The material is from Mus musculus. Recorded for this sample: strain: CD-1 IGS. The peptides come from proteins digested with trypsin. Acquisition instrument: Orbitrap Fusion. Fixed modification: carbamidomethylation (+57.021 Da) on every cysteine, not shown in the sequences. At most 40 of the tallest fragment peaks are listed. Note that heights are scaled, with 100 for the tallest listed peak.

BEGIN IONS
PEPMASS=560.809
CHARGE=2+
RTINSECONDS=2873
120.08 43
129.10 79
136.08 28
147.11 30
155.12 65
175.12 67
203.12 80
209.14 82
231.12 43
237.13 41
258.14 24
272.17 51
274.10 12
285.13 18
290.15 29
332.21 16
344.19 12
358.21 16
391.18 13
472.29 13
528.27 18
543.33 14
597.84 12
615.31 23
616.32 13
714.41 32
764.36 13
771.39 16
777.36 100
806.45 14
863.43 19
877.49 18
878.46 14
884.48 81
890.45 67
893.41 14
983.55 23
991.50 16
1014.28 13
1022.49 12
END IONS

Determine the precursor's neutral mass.
The m/z less the proton mass (1.00728), all multiplied by 2, is 1119.603 Da.

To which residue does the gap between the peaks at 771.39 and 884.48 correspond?
The interval measures 113.09 and matches leucine or isoleucine (L/I), residue mass 113.08.

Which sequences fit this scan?
HVLGVPLDDR (0.99)

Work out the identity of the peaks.
y_1	175.12
a_2	209.14
b_2	237.13
y_2	290.15
b_3-H2O	332.21
y_5	615.31
y_7	771.39
y_8	884.48
y_9	983.55

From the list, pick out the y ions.
y1, y2, y5, y7, y8 and y9.

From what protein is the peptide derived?
Solute carrier family 2, facilitated glucose transporter member 2 (Slc2a2, P14246), residues 44 to 53.

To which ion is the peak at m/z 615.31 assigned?
m/z 615.31 = y_5; the last 5 residues (PLDDR), charge 1+.

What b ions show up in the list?
b2.